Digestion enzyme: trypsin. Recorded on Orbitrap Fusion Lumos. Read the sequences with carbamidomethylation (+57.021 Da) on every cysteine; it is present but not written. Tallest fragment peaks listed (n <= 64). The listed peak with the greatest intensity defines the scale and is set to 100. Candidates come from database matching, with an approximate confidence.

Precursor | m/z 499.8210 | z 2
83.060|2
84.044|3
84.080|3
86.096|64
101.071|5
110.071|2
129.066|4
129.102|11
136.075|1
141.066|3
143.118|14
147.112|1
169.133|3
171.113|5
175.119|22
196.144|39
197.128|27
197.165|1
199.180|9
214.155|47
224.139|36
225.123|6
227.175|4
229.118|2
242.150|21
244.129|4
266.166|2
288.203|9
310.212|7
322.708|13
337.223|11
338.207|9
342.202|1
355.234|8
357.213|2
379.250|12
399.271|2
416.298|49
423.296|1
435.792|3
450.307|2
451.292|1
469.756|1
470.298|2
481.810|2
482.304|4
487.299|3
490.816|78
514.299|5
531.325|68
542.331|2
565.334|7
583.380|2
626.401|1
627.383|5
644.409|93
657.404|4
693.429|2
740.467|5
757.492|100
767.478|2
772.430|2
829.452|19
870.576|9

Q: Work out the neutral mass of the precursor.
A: Multiplying (m/z − 1.00728) by 2 gives a neutral mass of 997.627 Da.

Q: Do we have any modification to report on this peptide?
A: None to report.

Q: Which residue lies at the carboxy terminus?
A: R (arginine).

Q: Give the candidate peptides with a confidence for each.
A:
- QLIIDKIR (99%)

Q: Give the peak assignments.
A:
ion	m/z
y1+ +R	175.119
y2+ +I	288.203
y3+ +K	416.298
y4+ +D	531.325
y4++	266.166
y5+ +I	644.409
y5++	322.708
y6+ +I	757.492
y6++	379.250
y7+ +L	870.576
y7++	435.792
b2+ +QL	242.150
b3+ +I	355.234
y3-NH3+	399.271
y4-NH3+	514.299
y5-H2O+	626.401
y5-NH3+	627.383
y6-NH3+	740.467
b2-H2O+	224.139
b2-NH3+	225.123
b3-H2O+	337.223
b3-NH3+	338.207
b4-H2O+	450.307
b4-NH3+	451.292
b5-H2O+	565.334
b6-H2O+	693.429
a1+	101.071
a2+	214.155
precursor-H2O++	490.816
int(LI-CO)	199.180
int(LI)	227.175
int(ID)	229.118
int(DK)	244.129
int(IID)	342.202
int(IDK)	357.213
int(IIDK)	470.298
imm. Q-NH3	84.044
imm. K-NH3	84.080
imm. L/I	86.096

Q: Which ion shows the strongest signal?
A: m/z 757.492 is assigned as y6+, that is, the last 6 residues (IIDKIR), charge 1+.